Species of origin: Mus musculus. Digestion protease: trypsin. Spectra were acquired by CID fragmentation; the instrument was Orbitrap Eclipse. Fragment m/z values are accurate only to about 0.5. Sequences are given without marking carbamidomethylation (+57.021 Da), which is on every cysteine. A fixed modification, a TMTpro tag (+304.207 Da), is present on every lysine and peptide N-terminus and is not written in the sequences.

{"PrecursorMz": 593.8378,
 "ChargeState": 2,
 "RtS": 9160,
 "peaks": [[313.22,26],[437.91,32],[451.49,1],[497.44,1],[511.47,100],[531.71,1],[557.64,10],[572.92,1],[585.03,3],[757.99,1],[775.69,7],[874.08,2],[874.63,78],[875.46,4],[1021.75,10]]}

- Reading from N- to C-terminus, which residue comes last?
  It is phenylalanine (F).

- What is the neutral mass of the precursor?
  Take the m/z, subtract 1.00728, multiply what remains by 2, and you get 1185.661 Da.

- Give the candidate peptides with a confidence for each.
  LLDEVFF 0.99

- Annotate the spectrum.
  y2 = 313.22, precursor-H2O(2+) = 585.03, b4 = 775.69, b5 = 874.63, b5 M+1 = 875.46, b6 = 1021.75